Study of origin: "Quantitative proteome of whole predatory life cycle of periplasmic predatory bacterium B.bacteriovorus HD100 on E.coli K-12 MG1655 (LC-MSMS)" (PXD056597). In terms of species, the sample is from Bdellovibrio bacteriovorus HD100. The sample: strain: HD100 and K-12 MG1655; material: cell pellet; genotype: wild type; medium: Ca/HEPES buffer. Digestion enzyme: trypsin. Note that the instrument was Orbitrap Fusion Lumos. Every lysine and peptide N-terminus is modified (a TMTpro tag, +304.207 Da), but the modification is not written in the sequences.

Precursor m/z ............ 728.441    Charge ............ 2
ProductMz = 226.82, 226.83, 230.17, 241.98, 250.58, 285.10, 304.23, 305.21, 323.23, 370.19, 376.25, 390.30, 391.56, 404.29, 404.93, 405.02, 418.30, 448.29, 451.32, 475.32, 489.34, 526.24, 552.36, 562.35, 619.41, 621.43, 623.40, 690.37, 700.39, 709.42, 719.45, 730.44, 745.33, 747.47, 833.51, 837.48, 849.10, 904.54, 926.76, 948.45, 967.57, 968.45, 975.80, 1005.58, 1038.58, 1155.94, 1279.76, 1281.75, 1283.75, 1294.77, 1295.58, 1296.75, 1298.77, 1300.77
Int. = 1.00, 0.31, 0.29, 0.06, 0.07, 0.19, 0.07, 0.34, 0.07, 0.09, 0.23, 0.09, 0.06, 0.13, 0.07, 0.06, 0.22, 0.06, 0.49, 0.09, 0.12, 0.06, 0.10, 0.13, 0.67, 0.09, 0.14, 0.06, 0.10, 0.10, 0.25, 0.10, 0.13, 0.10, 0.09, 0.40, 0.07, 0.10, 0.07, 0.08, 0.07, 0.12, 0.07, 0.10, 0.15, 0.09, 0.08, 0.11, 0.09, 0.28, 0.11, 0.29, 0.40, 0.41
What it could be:
  IGSFQPAK (98%)
Formula: C55[13C]14H112N12[15N]4O17
Intensity explained: 31%
Cleavages seen: 6 of 7
Protein match: methylated-DNA--[protein]-cysteine S-methyltransferase (ogt, Q6MQS1)
Position in protein: 56-63
Peaks accounted for: cleaved tag at 305.21 | a(1) at 390.30 | b(1) at 418.30 | y(1) at 451.32 | b(2) at 475.32 | b(3) at 562.35 | y(3) at 619.41 | b(4) at 709.42 | y(4)-NH3 at 730.44 | y(4) at 747.47 | b(5) at 837.48 | y(7) at 1038.58